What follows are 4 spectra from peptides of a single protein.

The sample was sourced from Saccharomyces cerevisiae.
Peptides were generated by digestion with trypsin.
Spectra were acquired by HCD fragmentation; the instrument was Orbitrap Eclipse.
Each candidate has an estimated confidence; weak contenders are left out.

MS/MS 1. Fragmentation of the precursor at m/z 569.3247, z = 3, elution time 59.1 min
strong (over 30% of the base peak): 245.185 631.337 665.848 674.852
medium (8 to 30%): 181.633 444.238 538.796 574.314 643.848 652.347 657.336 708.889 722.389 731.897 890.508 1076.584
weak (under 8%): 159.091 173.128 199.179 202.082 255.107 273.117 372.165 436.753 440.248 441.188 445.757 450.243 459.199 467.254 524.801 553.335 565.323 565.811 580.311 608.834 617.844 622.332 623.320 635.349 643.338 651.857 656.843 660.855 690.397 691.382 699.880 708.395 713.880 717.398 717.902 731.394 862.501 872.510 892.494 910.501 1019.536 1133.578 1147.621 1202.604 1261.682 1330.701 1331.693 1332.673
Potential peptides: {"KPVDLHTVWANSIIL": "firm"}
Peak identities:
immonium W: 159.09
int(NS): 202.08
y2: 245.19
int(ANS-H2O): 255.11
int(ANS): 273.12
int(WAN): 372.17
b8-H2O^2: 436.75
b4: 440.25
b8^2: 445.76
int(WANS): 459.20
b9^2: 538.80
b5: 553.34
b10-NH3^2: 565.81
b10^2: 574.31
b11-H2O^2: 622.33
b11^2: 631.34
b12-H2O^2: 665.85
b12^2: 674.85
b6: 690.40
y12^2: 691.38
b13-H2O^2: 722.39
b13^2: 731.39
y13-H2O^2: 731.90
b8: 890.51
b9: 1076.58
b10: 1147.62
b11: 1261.68
b12-H2O: 1330.70
b12-H2O 13C: 1331.69

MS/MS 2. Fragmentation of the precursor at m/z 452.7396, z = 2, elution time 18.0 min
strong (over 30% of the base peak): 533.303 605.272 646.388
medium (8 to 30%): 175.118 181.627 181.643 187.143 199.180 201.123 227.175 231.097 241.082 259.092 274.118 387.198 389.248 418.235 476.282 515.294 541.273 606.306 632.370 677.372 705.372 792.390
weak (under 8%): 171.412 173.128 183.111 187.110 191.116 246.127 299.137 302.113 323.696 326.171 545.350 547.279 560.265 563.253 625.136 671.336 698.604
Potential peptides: {"EEIGSLTR": "firm"}
Peak identities:
int(SL-CO): 173.13
y1: 175.12
int(SL-H2O): 183.11
int(SL): 201.12
a2: 231.10
b2-H2O: 241.08
b2: 259.09
y6^2: 323.70
y3: 389.25
y4: 476.28
y5-H2O: 515.29
y5: 533.30
y6: 646.39

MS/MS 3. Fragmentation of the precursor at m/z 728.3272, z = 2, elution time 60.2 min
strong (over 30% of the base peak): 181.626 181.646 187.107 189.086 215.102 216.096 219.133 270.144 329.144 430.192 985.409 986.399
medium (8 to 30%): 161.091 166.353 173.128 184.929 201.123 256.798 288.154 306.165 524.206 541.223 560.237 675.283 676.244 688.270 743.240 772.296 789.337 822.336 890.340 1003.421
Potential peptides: {"DVNTEESDLFSTV": "firm"}
Peak identities:
int(ST-CO): 161.09
a2: 187.11
int(ST): 189.09
y2-H2O: 201.12
b2: 215.10
int(NT): 216.10
y2: 219.13
y3-H2O: 288.15
y3: 306.17
b3: 329.14
b4: 430.19
b5-H2O: 541.22
b6: 688.27
b8: 890.34
b9-H2O: 985.41
b9-NH3: 986.40
b9: 1003.42

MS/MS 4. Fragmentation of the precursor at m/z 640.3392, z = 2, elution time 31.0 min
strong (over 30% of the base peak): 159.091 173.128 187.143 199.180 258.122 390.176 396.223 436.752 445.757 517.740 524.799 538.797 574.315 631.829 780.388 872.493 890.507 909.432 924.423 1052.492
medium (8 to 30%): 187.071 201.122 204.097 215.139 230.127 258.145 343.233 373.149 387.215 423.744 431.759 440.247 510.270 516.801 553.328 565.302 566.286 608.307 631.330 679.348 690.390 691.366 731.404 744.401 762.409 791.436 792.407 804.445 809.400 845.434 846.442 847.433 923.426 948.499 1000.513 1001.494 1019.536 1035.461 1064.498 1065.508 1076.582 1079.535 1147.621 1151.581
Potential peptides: {"KPVDLHTVWAN": "firm"}
Peak identities:
immonium W: 159.09
int(TV-CO): 173.13
y2-NH3: 187.07
int(TV): 201.12
y2: 204.10
int(WA-CO): 230.13
int(WA): 258.12
y3-NH3: 373.15
b7-H2O^2: 387.22
y3: 390.18
b7^2: 396.22
b8-H2O^2: 436.75
b4: 440.25
b8^2: 445.76
b9^2: 538.80
b5: 553.33
b10^2: 574.32
precursor-H2O^2: 631.33
precursor-NH3^2: 631.83
b6: 690.39
b7: 791.44
b8-H2O: 872.49
b8: 890.51
b9: 1076.58
b10: 1147.62
y10: 1151.58

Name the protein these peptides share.
Vacuolar aminopeptidase 1 (APE1, P14904).

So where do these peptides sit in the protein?
DVNTEESDLFSTV (321-333), EEIGSLTR (339-346), KPVDLHTVWAN (368-378), KPVDLHTVWANSIIL (368-382).

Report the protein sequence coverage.
A total of 36 of 514 residues (7%).